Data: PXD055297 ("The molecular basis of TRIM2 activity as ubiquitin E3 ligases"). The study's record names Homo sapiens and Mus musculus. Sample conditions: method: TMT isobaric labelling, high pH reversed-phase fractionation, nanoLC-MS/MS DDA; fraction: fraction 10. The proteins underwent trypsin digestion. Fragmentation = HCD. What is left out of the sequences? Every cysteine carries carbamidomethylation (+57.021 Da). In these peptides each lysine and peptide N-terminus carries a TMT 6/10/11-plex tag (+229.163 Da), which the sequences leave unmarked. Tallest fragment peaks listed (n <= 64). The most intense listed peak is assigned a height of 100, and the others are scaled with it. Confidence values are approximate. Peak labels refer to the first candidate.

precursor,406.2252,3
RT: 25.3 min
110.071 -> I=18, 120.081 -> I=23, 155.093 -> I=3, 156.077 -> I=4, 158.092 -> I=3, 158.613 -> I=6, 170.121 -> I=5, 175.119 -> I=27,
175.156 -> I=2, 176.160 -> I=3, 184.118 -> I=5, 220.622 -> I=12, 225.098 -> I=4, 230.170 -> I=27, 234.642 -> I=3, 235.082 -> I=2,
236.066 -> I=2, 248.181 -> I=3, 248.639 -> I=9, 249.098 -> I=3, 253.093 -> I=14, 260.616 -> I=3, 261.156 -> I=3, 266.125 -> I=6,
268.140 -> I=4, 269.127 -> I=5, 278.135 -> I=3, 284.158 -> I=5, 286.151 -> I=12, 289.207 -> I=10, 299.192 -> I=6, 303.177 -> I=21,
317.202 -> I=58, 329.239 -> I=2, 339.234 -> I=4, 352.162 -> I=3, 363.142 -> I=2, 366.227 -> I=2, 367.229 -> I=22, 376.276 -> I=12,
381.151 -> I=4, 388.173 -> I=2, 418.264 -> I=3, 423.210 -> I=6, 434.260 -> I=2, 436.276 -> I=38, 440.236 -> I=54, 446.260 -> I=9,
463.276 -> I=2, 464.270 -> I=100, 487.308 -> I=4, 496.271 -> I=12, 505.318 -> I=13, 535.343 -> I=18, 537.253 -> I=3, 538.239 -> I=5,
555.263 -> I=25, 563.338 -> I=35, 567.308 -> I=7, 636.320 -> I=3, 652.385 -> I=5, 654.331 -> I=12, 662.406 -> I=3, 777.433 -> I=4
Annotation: 175.119: y1 +R, 303.177: y2 +Q, 440.236: y3 +H, 220.622: y3(2+), 555.263: y4 +D, 278.135: y4(2+), 654.331: y5 +V, 317.202: b1 +S, 464.270: b2 +F, 563.338: b3 +V, 662.406: b4 +V, 777.433: b5 +D, 158.092: y1-NH3, 286.151: y2-NH3, 423.210: y3-NH3, 537.253: y4-H2O, 538.239: y4-NH3, 269.127: y4-H2O(2+), 636.320: y5-H2O, 446.260: b2-H2O, 289.207: a1, 436.276: a2, 535.343: a3, 225.098: int. DH-CO, 253.093: int. DH, 266.125: int. HQ, 352.162: int. VDH, 381.151: int. DHQ, 110.071: imm(H), 120.081: imm(F), 230.170: tag ion
Ranking:
#1 SFVVDHQR - 99%
Formula: C51[13C]4H86N15[15N]O15; Calculated monoisotopic mass: 1215.6563 Da; Error: -2.1 ppm; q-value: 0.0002; Neutral mass: 1215.654 Da; Order not shown by the fragments: none